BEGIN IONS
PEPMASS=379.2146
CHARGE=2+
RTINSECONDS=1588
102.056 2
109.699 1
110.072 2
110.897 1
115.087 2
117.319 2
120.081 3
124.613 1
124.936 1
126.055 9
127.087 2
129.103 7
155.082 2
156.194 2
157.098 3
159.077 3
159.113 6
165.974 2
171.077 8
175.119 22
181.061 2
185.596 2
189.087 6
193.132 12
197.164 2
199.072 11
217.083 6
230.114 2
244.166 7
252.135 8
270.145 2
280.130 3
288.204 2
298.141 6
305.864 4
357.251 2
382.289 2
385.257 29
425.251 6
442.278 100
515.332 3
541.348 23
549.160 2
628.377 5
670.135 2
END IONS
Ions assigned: y1 (175.119), y2 (288.204), y3 (385.257), y4 (442.278), y5 (541.348), y6 (628.377), b2 (217.083), y4-NH3 (425.251), b2-H2O (199.072), b3-H2O (298.141), a1 (102.056), a2 (189.087), internal-GP-CO (127.087), internal-VG-CO (129.103), internal-GP (155.082), internal-VG (157.098)
ID: ESVGPLR
Match probability: 0.99
Lower-ranked matches: n/a
Mods: none
Molecular formula: C32H56N10O11
Error: +2.2 ppm
Bond coverage: 6 of 6
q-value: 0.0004
Organism: Homo sapiens
Neutral mass: 756.415 Da

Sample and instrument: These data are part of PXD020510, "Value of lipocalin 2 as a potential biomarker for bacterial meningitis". Sample: Homo sapiens. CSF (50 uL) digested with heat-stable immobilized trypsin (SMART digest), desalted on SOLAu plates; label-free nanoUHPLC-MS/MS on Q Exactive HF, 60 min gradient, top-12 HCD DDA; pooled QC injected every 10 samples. The digesting enzyme was trypsin. Recorded on Q Exactive HF.